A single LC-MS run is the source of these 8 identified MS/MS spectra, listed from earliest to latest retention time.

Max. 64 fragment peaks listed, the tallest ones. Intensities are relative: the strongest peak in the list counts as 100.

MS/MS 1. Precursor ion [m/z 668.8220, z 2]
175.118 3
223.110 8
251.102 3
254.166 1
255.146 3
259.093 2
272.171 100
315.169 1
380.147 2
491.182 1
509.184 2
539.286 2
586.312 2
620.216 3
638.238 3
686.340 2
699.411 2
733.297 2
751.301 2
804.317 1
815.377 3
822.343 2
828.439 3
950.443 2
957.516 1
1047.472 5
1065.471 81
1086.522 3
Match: SYEEELAKDPR
Conf.: 99%
Share of listed intensity explained: 94%; Bonds covered: 9 of 10; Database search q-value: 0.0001; Species: Escherichia coli; Precursor neutral mass: 1335.629 Da
Ions assigned:
175.118 3 y1
223.110 8 a2
251.102 3 b2
254.166 1 unassigned
255.146 3 y2-NH3
259.093 2 int(EE)
272.171 100 y2
315.169 1 unassigned
380.147 2 b3
491.182 1 b4-H2O
509.184 2 b4
539.286 2 unassigned
586.312 2 unassigned
620.216 3 b5-H2O
638.238 3 b5
686.340 2 unassigned
699.411 2 y6
733.297 2 b6-H2O
751.301 2 b6
804.317 1 unassigned
815.377 3 unassigned
822.343 2 b7
828.439 3 unassigned
950.443 2 b8
957.516 1 y8
1047.472 5 b9-H2O
1065.471 81 b9
1086.522 3 y9

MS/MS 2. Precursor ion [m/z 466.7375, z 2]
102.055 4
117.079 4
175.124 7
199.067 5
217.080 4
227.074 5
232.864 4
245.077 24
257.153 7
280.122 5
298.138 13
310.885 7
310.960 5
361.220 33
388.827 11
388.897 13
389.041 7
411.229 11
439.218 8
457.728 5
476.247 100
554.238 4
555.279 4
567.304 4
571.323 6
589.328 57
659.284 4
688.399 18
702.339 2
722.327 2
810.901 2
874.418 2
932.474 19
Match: EDVLDSVR
Conf.: 99%
Share of listed intensity explained: 71%; Bonds covered: 5 of 7; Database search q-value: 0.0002; Precursor neutral mass: 931.460 Da
Ions assigned:
102.055 4 a1
117.079 4 unassigned
175.124 7 unassigned
199.067 5 unassigned
217.080 4 a2
227.074 5 unassigned
232.864 4 unassigned
245.077 24 b2
257.153 7 unassigned
280.122 5 unassigned
298.138 13 unassigned
310.885 7 unassigned
310.960 5 unassigned
361.220 33 y3
388.827 11 unassigned
388.897 13 unassigned
389.041 7 unassigned
411.229 11 unassigned
439.218 8 b4-H2O
457.728 5 prec-H2O²⁺
476.247 100 y4
554.238 4 b5-H2O
555.279 4 unassigned
567.304 4 unassigned
571.323 6 y5-H2O
589.328 57 y5
659.284 4 b6
688.399 18 y6
702.339 2 unassigned
722.327 2 unassigned
810.901 2 unassigned
874.418 2 unassigned
932.474 19 prec

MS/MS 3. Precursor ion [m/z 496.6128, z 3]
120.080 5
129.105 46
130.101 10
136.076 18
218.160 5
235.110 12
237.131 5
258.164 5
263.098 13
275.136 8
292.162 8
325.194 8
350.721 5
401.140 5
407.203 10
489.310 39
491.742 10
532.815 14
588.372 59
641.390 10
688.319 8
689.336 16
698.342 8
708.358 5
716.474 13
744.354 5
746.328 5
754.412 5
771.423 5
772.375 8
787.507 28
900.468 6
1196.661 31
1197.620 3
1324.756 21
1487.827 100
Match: YKDFFAKVGLTAK
Conf.: 99%
Share of listed intensity explained: 63%; Bonds covered: 6 of 12; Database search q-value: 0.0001; Species: Dicentrarchus labrax; Precursor neutral mass: 1486.817 Da
Ions assigned:
120.080 5 F immonium
129.105 46 unassigned
130.101 10 unassigned
136.076 18 Y immonium
218.160 5 unassigned
235.110 12 unassigned
237.131 5 unassigned
258.164 5 unassigned
263.098 13 unassigned
275.136 8 b2-NH3
292.162 8 b2
325.194 8 unassigned
350.721 5 unassigned
401.140 5 unassigned
407.203 10 unassigned
489.310 39 y5
491.742 10 unassigned
532.815 14 y10-NH3²⁺
588.372 59 y6
641.390 10 unassigned
688.319 8 unassigned
689.336 16 unassigned
698.342 8 unassigned
708.358 5 unassigned
716.474 13 y7
744.354 5 unassigned
746.328 5 unassigned
754.412 5 unassigned
771.423 5 unassigned
772.375 8 b6
787.507 28 y8
900.468 6 b7
1196.661 31 y11
1197.620 3 unassigned
1324.756 21 y12
1487.827 100 prec

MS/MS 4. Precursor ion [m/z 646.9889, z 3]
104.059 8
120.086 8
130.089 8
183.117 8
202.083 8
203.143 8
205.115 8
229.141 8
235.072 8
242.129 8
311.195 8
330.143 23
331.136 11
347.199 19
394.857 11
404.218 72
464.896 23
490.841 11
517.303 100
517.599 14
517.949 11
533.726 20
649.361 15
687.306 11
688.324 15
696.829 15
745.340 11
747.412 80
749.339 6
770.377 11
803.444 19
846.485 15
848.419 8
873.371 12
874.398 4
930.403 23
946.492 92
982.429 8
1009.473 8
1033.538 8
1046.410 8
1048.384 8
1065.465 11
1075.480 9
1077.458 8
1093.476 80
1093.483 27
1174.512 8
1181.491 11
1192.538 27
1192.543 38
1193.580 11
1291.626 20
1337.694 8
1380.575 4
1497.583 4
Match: NSELKDEGGYVVMIGATR
Conf.: 90%
Share of listed intensity explained: 41%; Bonds covered: 8 of 17; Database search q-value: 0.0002; Species: Dicentrarchus labrax; Precursor neutral mass: 1937.945 Da
Ions assigned:
104.059 8 unassigned
120.086 8 unassigned
130.089 8 unassigned
183.117 8 unassigned
202.083 8 b2
203.143 8 unassigned
205.115 8 unassigned
229.141 8 unassigned
235.072 8 unassigned
242.129 8 unassigned
311.195 8 unassigned
330.143 23 unassigned
331.136 11 unassigned
347.199 19 y3
394.857 11 unassigned
404.218 72 y4
464.896 23 unassigned
490.841 11 unassigned
517.303 100 y5
517.599 14 unassigned
517.949 11 unassigned
533.726 20 unassigned
649.361 15 unassigned
687.306 11 unassigned
688.324 15 unassigned
696.829 15 unassigned
745.340 11 unassigned
747.412 80 y7
749.339 6 unassigned
770.377 11 unassigned
803.444 19 unassigned
846.485 15 y8
848.419 8 unassigned
873.371 12 unassigned
874.398 4 b17-NH3²⁺
930.403 23 b9
946.492 92 unassigned
982.429 8 unassigned
1009.473 8 unassigned
1033.538 8 unassigned
1046.410 8 unassigned
1048.384 8 unassigned
1065.465 11 unassigned
1075.480 9 b10-H2O
1077.458 8 unassigned
1093.476 80 unassigned
1093.483 27 b10
1174.512 8 b11-H2O
1181.491 11 unassigned
1192.538 27 unassigned
1192.543 38 b11
1193.580 11 unassigned
1291.626 20 b12
1337.694 8 unassigned
1380.575 4 unassigned
1497.583 4 unassigned

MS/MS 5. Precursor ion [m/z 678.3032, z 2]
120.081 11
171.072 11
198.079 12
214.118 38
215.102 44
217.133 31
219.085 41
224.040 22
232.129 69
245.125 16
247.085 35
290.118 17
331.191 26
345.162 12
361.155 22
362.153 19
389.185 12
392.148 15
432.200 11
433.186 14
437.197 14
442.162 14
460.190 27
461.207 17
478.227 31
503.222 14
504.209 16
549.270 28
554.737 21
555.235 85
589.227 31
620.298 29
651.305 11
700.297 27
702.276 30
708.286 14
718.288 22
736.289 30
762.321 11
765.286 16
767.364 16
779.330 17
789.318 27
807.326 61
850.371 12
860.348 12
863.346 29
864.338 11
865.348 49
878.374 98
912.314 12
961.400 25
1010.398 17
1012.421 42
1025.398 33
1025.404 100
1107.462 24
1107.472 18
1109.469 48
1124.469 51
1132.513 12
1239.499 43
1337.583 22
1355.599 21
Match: IGC(+71.04)DEFAAM(+15.99)VNV
Conf.: 99%
Share of listed intensity explained: 51%; Bonds covered: 8 of 11; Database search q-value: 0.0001; Species: Dicentrarchus labrax; Precursor neutral mass: 1354.592 Da
Ions assigned:
120.081 11 F immonium
171.072 11 unassigned
198.079 12 unassigned
214.118 38 y2-H2O
215.102 44 y2-NH3
217.133 31 unassigned
219.085 41 unassigned
224.040 22 unassigned
232.129 69 y2
245.125 16 unassigned
247.085 35 unassigned
290.118 17 int(AAM(+15.99))
331.191 26 y3
345.162 12 b3
361.155 22 int(M(+15.99)VN)
362.153 19 unassigned
389.185 12 int(AAM(+15.99)V)
392.148 15 unassigned
432.200 11 unassigned
433.186 14 unassigned
437.197 14 unassigned
442.162 14 unassigned
460.190 27 b4
461.207 17 y4-NH3
478.227 31 y4
503.222 14 unassigned
504.209 16 unassigned
549.270 28 y5
554.737 21 unassigned
555.235 85 unassigned
589.227 31 b5
620.298 29 y6
651.305 11 unassigned
700.297 27 unassigned
702.276 30 unassigned
708.286 14 unassigned
718.288 22 b6-H2O
736.289 30 b6
762.321 11 unassigned
765.286 16 unassigned
767.364 16 y7
779.330 17 unassigned
789.318 27 b7-H2O
807.326 61 b7
850.371 12 a8
860.348 12 b8-H2O
863.346 29 unassigned
864.338 11 unassigned
865.348 49 unassigned
878.374 98 b8
912.314 12 unassigned
961.400 25 b9-CH4SO
1010.398 17 unassigned
1012.421 42 unassigned
1025.398 33 unassigned
1025.404 100 b9
1107.462 24 unassigned
1107.472 18 unassigned
1109.469 48 unassigned
1124.469 51 b10
1132.513 12 unassigned
1239.499 43 unassigned
1337.583 22 unassigned
1355.599 21 prec

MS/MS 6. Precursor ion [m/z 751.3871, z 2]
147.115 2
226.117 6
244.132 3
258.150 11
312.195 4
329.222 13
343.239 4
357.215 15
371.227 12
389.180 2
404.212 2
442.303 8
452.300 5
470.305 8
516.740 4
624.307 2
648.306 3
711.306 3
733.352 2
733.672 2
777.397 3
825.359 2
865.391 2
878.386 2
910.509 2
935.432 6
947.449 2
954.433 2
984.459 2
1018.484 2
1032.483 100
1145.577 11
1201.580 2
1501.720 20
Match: VSGLIPGTEYYFR
Conf.: 90%
Share of listed intensity explained: 67%; Bonds covered: 5 of 12; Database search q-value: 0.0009; Species: Dicentrarchus labrax; Precursor neutral mass: 1500.760 Da
Ions assigned:
147.115 2 unassigned
226.117 6 b3-H2O
244.132 3 b3
258.150 11 unassigned
312.195 4 unassigned
329.222 13 a4
343.239 4 unassigned
357.215 15 b4
371.227 12 unassigned
389.180 2 unassigned
404.212 2 unassigned
442.303 8 a5
452.300 5 unassigned
470.305 8 b5
516.740 4 y8²⁺
624.307 2 unassigned
648.306 3 y4
711.306 3 int(PGTEYY)
733.352 2 unassigned
733.672 2 unassigned
777.397 3 unassigned
825.359 2 unassigned
865.391 2 unassigned
878.386 2 unassigned
910.509 2 unassigned
935.432 6 y7
947.449 2 unassigned
954.433 2 unassigned
984.459 2 unassigned
1018.484 2 unassigned
1032.483 100 y8
1145.577 11 y9
1201.580 2 unassigned
1501.720 20 unassigned

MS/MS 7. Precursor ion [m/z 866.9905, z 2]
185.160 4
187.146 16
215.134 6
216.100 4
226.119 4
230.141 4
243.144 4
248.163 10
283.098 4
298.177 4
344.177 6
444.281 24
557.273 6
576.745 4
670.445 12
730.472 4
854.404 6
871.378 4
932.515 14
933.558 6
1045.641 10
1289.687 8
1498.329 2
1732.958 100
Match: TLETDKIFDLLPVTK
Conf.: 90%
Share of listed intensity explained: 72%; Bonds covered: 5 of 14; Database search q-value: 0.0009; Species: Dicentrarchus labrax; Precursor neutral mass: 1731.966 Da
Ions assigned:
185.160 4 unassigned
187.146 16 a2
215.134 6 unassigned
216.100 4 unassigned
226.119 4 unassigned
230.141 4 unassigned
243.144 4 unassigned
248.163 10 y2
283.098 4 unassigned
298.177 4 int(PVT)
344.177 6 b3
444.281 24 y4
557.273 6 unassigned
576.745 4 unassigned
670.445 12 y6
730.472 4 unassigned
854.404 6 unassigned
871.378 4 unassigned
932.515 14 unassigned
933.558 6 unassigned
1045.641 10 y9
1289.687 8 b11
1498.329 2 unassigned
1732.958 100 prec

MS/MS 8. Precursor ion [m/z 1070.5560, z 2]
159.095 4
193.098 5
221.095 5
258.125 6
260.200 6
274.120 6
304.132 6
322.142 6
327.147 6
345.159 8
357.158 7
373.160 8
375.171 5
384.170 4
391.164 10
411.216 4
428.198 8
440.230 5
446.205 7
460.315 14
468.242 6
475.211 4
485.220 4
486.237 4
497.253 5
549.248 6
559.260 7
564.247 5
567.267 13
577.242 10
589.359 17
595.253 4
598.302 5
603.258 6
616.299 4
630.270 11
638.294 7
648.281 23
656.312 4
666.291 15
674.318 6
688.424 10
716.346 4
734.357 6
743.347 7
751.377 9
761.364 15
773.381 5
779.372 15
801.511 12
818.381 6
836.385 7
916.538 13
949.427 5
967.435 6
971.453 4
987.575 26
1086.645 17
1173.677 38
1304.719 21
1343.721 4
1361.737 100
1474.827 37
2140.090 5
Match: GYTSWAIGMSVADLVESILK
Conf.: 99%
Share of listed intensity explained: 76%; Bonds covered: 15 of 19; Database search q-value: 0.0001; Species: Dicentrarchus labrax; Precursor neutral mass: 2139.097 Da
Ions assigned:
159.095 4 unassigned
193.098 5 a2
221.095 5 b2
258.125 6 int(WA)
260.200 6 y2
274.120 6 int(SW)
304.132 6 b3-H2O
322.142 6 b3
327.147 6 int(SWA-H2O)
345.159 8 int(SWA)
357.158 7 int(TSW-H2O)
373.160 8 unassigned
375.171 5 int(TSW)
384.170 4 unassigned
391.164 10 b4-H2O
411.216 4 unassigned
428.198 8 unassigned
440.230 5 unassigned
446.205 7 int(TSWA)
460.315 14 y4
468.242 6 unassigned
475.211 4 unassigned
485.220 4 unassigned
486.237 4 unassigned
497.253 5 unassigned
549.248 6 unassigned
559.260 7 unassigned
564.247 5 unassigned
567.267 13 unassigned
577.242 10 b5-H2O
589.359 17 y5
595.253 4 b5
598.302 5 unassigned
603.258 6 unassigned
616.299 4 unassigned
630.270 11 unassigned
638.294 7 a6
648.281 23 b6-H2O
656.312 4 unassigned
666.291 15 b6
674.318 6 unassigned
688.424 10 y6
716.346 4 unassigned
734.357 6 unassigned
743.347 7 unassigned
751.377 9 a7
761.364 15 b7-H2O
773.381 5 unassigned
779.372 15 b7
801.511 12 y7
818.381 6 b8-H2O
836.385 7 unassigned
916.538 13 y8
949.427 5 b9-H2O
967.435 6 b9
971.453 4 unassigned
987.575 26 y9
1086.645 17 y10
1173.677 38 y11
1304.719 21 y12
1343.721 4 y13-H2O
1361.737 100 y13
1474.827 37 y14
2140.090 5 unassigned

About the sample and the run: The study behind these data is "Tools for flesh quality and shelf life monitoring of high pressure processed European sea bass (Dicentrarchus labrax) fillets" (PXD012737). Sample origin: Dicentrarchus labrax. The sample: run type: pooled QC. The proteins had been digested by trypsin. Data acquired on TripleTOF 5600.